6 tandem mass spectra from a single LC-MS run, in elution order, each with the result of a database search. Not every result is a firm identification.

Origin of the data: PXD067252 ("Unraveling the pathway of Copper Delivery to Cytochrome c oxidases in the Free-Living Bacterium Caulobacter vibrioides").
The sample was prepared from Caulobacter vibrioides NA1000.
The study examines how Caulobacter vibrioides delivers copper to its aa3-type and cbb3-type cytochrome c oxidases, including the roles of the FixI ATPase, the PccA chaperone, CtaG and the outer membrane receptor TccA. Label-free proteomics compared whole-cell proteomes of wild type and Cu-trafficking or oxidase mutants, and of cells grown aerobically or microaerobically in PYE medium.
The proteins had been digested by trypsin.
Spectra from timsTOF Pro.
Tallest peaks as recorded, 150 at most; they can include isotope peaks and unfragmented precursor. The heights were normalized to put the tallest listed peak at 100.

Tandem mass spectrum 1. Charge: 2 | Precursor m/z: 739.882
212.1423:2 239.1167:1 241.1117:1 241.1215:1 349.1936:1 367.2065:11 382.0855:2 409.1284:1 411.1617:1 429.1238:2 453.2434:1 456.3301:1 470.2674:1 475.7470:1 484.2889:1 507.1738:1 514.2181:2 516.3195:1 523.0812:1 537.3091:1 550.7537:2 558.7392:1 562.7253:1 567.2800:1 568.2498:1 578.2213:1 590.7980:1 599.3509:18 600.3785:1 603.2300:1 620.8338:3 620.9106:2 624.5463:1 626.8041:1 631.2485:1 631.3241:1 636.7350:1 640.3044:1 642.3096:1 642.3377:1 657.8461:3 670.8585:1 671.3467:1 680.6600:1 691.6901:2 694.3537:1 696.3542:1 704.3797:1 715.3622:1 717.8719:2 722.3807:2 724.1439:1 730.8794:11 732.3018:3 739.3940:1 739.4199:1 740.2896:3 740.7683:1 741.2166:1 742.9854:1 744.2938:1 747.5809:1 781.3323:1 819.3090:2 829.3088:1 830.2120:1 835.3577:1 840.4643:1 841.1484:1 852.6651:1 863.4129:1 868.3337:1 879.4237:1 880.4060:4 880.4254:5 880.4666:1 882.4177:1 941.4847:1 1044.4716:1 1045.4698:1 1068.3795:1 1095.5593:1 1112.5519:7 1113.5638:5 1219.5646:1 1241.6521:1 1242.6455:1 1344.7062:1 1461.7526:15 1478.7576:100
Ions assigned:
  1478.7576 precursor+
  599.3509 y6+
  367.2065 b3+
  730.8794 precursor-H2O++
  1112.5519 y11+
  1113.5638 y11+ M+1
  880.4254 b8+
  620.8338 y12++
  514.2181 internal-PTQ[Deamidated]AD
  694.3537 b6+
  671.3467 y13++
  696.3542 y7-H2O+
  239.1167 b2+
  349.1936 b3-H2O+
  453.2434 internal-PQGGI
  1219.5646 b12+
Leading candidate: HTKPTQ[Deamidated]ADPQGGIK (prob. 0.60)
Measured neutral mass: 1477.749 Da

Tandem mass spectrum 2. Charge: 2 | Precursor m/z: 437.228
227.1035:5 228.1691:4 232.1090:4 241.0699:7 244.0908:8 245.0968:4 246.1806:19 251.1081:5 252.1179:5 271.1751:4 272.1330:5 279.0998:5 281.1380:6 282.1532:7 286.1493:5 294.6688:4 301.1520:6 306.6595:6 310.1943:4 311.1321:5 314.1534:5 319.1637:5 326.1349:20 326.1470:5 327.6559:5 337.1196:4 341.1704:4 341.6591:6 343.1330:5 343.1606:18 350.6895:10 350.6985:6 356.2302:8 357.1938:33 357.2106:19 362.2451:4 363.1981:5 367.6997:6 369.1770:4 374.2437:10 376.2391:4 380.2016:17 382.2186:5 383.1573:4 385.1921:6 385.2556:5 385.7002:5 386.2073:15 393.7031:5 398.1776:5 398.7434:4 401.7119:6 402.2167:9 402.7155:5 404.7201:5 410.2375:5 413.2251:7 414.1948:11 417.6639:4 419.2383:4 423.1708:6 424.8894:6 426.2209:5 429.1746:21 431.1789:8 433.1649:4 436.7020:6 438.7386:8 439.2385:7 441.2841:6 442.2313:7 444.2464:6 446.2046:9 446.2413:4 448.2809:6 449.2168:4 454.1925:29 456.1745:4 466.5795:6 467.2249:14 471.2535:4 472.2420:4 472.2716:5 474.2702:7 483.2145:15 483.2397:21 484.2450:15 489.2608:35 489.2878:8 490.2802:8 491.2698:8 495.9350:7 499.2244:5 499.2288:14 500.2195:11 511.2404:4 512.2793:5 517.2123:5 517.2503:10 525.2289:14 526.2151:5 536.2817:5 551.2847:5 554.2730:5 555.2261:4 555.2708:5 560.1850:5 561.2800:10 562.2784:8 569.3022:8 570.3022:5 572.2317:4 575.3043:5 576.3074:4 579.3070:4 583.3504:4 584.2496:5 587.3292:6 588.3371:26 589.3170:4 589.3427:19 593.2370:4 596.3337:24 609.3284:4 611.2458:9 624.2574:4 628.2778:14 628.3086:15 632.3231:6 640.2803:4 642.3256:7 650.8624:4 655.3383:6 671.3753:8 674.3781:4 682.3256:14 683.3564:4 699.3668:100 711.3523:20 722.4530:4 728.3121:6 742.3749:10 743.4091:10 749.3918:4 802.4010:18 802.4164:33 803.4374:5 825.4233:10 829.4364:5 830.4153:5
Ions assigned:
  802.4164 y7+
  588.3371 y5+
  246.1806 y2+
  589.3427 y5+ M+1
  357.2106 y3-NH3+
  628.2778 b6+
  500.2195 b5+
  374.2437 y3+
  611.2458 b6-NH3+
  356.2302 y3-H2O+
  671.3753 y6+
  385.1921 b4+
  401.7119 y7++
  294.6688 y5++
  472.2420 y4-NH3+
  471.2535 y4-H2O+
Leading candidate: AMT[Dehydrated]VDQVK (prob. 0.90)
Elemental formula: C37H64N10O12S | Protein: Queuine tRNA-ribosyltransferase (tgt, Q9A7Y1) | Measured neutral mass: 872.441 Da

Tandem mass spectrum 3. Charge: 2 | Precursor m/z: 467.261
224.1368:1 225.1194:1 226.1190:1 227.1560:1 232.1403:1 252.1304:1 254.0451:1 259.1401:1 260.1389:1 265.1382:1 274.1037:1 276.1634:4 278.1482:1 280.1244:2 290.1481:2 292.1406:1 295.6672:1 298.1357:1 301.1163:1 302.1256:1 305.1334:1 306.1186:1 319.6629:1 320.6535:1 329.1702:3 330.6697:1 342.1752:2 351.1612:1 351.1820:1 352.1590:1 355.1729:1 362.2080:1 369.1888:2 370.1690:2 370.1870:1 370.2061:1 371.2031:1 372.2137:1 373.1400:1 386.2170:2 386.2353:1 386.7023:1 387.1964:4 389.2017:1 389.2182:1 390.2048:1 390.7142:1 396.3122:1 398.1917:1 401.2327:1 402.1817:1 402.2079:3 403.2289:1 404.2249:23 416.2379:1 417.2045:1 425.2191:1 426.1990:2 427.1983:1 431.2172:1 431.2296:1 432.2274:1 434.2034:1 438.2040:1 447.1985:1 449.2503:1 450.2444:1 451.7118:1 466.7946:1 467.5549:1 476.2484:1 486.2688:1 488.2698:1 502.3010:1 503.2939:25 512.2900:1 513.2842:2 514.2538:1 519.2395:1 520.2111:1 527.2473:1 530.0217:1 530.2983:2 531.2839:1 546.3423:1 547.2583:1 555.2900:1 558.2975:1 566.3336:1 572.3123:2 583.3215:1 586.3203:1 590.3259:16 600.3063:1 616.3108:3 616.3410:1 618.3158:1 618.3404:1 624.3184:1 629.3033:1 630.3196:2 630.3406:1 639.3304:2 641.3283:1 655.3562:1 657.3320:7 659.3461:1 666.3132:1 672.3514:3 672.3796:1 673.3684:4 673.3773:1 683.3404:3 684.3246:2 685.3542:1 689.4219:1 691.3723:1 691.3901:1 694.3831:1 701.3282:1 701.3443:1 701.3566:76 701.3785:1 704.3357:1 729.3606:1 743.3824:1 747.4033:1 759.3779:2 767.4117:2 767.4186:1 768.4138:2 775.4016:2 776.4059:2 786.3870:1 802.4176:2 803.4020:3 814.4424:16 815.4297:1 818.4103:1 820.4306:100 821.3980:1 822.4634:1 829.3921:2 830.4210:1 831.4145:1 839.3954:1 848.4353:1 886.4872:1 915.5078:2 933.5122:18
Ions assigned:
  820.4306 y7+
  503.2939 y4+
  404.2249 y3+
  933.5122 precursor+
  590.3259 y5+
  276.1634 y2+
  387.1964 y3-NH3+
  673.3684 y6+
  402.2079 y7-NH3++
  803.4020 y7-NH3+
  386.2170 y3-H2O+
  530.2983 b5+
  802.4176 y7-H2O+
  572.3123 y5-H2O+
  641.3283 b6-NH3+
  655.3562 y6-H2O+
  486.2688 y4-NH3+
  512.2900 b5-H2O+
  259.1401 y2-NH3+
  431.2296 b4+
  502.3010 a5+
  295.6672 y5++
Leading candidate: LFT[Dehydrated]SVQTR (prob. 0.75) or LFTS[Dehydrated]VQTR (prob. 0.15)
Too few site-determining ions to place the modification firmly.
Protein: 2,3-bisphosphoglycerate-dependent phosphoglycerate mutase (gpmA, B8GYN6) | Measured neutral mass: 932.507 Da

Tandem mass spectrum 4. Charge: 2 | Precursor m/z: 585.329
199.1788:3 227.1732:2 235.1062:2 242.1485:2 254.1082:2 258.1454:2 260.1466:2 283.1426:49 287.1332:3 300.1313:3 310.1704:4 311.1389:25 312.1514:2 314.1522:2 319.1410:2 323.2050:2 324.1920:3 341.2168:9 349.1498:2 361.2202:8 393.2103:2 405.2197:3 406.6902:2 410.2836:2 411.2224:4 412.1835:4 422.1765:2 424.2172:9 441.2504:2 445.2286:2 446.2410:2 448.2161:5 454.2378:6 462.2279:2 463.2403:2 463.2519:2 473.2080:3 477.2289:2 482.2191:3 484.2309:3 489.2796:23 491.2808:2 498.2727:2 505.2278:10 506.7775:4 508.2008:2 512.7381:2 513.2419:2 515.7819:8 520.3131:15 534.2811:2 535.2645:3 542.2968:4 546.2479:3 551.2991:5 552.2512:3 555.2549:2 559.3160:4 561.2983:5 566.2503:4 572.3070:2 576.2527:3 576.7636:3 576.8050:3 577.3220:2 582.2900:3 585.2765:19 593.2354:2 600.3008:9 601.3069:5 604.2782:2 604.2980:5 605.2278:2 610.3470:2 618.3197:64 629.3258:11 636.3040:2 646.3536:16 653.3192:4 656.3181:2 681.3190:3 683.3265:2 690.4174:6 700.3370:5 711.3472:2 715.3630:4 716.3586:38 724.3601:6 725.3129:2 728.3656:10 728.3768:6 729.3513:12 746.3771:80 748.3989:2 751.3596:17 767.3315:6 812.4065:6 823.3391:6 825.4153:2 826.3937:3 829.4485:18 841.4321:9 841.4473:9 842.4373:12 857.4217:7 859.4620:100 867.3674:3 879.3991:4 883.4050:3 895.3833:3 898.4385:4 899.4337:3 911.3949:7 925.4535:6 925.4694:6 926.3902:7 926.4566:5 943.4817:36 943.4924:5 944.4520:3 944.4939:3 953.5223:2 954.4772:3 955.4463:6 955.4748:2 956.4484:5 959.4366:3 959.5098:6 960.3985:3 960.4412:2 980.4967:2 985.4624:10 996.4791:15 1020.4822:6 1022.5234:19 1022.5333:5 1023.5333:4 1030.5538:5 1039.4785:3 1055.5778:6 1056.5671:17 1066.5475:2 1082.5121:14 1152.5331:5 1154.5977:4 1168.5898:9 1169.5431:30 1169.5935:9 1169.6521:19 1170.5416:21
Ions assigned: none made
Leading candidate: no confident match
Measured neutral mass: 1168.643 Da

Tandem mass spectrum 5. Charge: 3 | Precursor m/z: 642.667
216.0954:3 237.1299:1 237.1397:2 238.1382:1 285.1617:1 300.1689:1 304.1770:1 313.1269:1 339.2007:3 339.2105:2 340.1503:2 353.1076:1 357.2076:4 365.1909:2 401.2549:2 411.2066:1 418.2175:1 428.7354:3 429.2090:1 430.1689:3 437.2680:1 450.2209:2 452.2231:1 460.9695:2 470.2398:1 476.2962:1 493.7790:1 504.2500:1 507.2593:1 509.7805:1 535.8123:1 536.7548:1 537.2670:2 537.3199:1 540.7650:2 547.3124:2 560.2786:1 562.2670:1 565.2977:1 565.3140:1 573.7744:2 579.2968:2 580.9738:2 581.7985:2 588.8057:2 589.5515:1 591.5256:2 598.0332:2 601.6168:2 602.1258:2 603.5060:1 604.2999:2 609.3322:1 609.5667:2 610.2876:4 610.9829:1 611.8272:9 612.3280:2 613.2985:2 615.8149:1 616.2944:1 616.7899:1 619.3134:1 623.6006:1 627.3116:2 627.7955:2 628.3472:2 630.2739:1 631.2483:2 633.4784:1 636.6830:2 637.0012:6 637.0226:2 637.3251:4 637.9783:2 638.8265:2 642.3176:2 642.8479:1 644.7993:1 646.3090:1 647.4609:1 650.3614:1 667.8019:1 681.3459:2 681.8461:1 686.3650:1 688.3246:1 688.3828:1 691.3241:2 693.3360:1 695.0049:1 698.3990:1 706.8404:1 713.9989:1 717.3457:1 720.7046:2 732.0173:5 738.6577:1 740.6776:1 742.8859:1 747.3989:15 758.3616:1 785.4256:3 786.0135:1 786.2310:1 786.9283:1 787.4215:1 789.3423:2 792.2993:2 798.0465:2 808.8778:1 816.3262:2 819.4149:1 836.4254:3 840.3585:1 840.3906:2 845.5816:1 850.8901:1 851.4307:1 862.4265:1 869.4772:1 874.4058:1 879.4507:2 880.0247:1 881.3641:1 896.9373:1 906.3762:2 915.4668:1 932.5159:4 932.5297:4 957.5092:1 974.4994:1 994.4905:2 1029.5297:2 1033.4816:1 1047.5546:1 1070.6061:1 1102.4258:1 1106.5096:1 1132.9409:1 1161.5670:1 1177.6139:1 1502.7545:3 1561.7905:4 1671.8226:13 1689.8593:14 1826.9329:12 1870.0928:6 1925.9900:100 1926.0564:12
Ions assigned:
  1925.9900 precursor+
  747.3989 y7+
  1689.8593 y15+
  1671.8226 y15-H2O+
  1826.9329 y16+
  637.0012 precursor-NH3+++
  932.5159 y9+
  1561.7905 y14+
  836.4254 y15-H2O++
  430.1689 internal-WQD
  579.2968 y11-H2O++
  681.3459 y12++
  365.1909 b3+
  879.4507 b7+
  537.2670 y5+
  994.4905 b8+
  638.8265 b11++
  1029.5297 y10-H2O+
  237.1299 b2+
  681.8461 y12++ M+1
  1033.4816 b9-H2O+
  429.2090 internal-QDGK
  452.2231 b4+
  565.3140 b5+
  686.3650 b12-H2O++
  1161.5670 b10-H2O+
  1047.5546 y10+
  650.3614 y6+
  862.4265 b7-NH3+
Leading candidate: VHQSIWQDGKPLFAGDK (prob. 0.99)
Elemental formula: C88H132N24O25 | Protein: Glutamine synthetase (glnA, A0A0H3C9D7) | Measured neutral mass: 1924.979 Da

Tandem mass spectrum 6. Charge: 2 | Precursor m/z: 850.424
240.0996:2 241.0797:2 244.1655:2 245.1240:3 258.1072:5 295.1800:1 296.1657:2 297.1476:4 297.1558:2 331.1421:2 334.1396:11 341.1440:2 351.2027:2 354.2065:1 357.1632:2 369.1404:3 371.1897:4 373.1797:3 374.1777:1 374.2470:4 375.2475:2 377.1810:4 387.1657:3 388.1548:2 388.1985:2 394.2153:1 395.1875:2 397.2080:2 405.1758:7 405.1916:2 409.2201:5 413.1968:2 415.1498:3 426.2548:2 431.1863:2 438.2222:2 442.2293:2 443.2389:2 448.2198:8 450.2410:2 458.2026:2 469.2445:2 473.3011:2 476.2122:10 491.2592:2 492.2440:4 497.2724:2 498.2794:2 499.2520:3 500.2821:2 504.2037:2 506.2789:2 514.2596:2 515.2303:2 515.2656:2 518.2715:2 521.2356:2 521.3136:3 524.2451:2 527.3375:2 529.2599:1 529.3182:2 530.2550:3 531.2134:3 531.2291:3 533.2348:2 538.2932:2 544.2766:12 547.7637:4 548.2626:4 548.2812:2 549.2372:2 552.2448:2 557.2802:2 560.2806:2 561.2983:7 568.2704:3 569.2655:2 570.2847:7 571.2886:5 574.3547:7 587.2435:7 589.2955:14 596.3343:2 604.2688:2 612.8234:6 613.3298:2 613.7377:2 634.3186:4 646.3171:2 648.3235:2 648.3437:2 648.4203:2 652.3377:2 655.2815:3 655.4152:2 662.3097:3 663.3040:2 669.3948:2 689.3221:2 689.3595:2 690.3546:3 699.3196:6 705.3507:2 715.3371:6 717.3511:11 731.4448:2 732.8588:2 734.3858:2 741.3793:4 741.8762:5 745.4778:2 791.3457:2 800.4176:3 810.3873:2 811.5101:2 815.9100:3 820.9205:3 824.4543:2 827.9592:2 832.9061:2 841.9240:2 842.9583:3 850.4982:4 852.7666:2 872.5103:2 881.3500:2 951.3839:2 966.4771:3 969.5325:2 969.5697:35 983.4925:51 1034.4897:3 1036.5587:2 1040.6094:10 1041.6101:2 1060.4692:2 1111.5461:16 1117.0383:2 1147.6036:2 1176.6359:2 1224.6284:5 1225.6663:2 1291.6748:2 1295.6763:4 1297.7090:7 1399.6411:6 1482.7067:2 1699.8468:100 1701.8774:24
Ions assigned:
  1699.8468 precursor+
  983.4925 y8+
  1111.5461 y9+
  589.2955 b6+
  334.1396 internal-FGE
  717.3511 b7+
  476.2122 b5+
  448.2198 a5+
  561.2983 a6+
  405.1758 b4+
  612.8234 y10++
  258.1072 internal-GEA
  1224.6284 y10+
  409.2201 y3+
  741.8762 y13++ M+1
  548.2626 y9-NH3++ M+1
  547.7637 y9-NH3++
  634.3186 y5-H2O+
  1295.6763 y11+
  371.1897 internal-GEAL
  492.2440 y8++
  741.3793 y13++
  377.1810 a4+
  387.1657 b4-H2O+
  966.4771 y8-NH3+
  648.3437 y11++
  841.9240 precursor-NH3++
  613.3298 y10++ M+1
  732.8588 y13-NH3++
  442.2293 internal-EALQ
  646.3171 b12++
  652.3377 y5+
  689.3595 a7+
  458.2026 b5-H2O+
  524.2451 y4+
Leading candidate: AFGEALQPSFKDYAR (prob. 0.99)
Elemental formula: C78H114N20O23 | Protein: Serine hydroxymethyltransferase (glyA, Q9A8J6) | Measured neutral mass: 1698.833 Da